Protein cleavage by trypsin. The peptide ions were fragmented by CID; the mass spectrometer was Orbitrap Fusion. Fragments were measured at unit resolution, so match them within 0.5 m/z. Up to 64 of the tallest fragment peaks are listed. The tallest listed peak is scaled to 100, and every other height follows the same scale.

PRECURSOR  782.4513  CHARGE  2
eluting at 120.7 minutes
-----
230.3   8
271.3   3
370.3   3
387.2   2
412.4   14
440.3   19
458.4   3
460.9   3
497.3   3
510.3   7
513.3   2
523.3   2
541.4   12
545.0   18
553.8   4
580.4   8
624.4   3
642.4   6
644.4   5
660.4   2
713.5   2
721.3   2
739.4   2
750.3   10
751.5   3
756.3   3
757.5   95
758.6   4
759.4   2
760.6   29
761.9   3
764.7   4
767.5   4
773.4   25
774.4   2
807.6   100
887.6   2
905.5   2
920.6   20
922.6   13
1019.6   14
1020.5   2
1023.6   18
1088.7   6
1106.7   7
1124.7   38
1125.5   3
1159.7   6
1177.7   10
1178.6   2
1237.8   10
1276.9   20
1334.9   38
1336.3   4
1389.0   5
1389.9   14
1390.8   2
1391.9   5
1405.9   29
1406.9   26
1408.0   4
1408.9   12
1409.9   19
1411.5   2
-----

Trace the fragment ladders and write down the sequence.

The neutral mass calculated from the precursor m/z 782.4513 and charge 2+ is 1562.888 Da.

The y ladder begins at 19.018 (water plus a proton) and is read from the C-terminus:
y? 458.4: +439.4 = a gap, not read here
y? 644.4: +186.0 = possibly W, or A + D, or E + G, or S + V (order not shown)
y? 807.6: +163.2 = Y
y? 922.6: +115.0 = D
y? 1023.6: +101.0 = T
y? 1124.7: +101.1 = T
y? 1237.8: +113.1 = L/I
Step from the final y ion to the whole peptide (MH+): 326.1 = P with the terminal +229.16

From a start of one proton (1.007), the b ions read from the N-terminal end:
b2 440.3: +439.3 = possibly L/I + P, after taking off the terminal +229.16 (order not shown)
b3 541.4: +101.1 = T
b4 642.4: +101.0 = T
b5 757.5: +115.1 = D
b6 920.6: +163.1 = Y
b7 1019.6: +99.0 = V
b9 1177.7: +158.1 = possibly A + S, or G + T (order not shown)
b10 1276.9: +99.2 = V
b11 1389.9: +113.0 = L/I
Whole peptide (MH+, less water) minus the last b ion: 156.0 = R

Across the two ladders, b 1019.6 to the complement of y 458.4: 86.9 = S
Across the two ladders, b 1177.7 to the complement of y 458.4: 71.2 = A

With a calculated mass of 1562.887 Da, [TMT6plex]-PITTDYVSAVLR is the matched peptide. Caveat: nothing in these steps tells L from I.

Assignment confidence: 99%
Annotated peaks: y7 (807.6), b5 (757.5), y10 (1124.7), prec-H2O++ (773.4), b6 (920.6), b10 (1276.9), b2 (440.3), y9 (1023.6), b11 (1389.9), a2 (412.4), b7 (1019.6), y8 (922.6), b3 (541.4), y11 (1237.8), b9 (1177.7), b9-H2O (1159.7), b8-H2O (1088.7), b4 (642.4), y6 (644.4), b5 iso1 (758.6), y3-NH3 (370.3), y4 (458.4), b4-H2O (624.4), y10 iso1 (1125.5), y2-NH3 (271.3), y8-NH3 (905.5), b5-H2O (739.4), a3 (513.3), b11 iso1 (1390.8), b7 iso1 (1020.5), b9 iso1 (1178.6)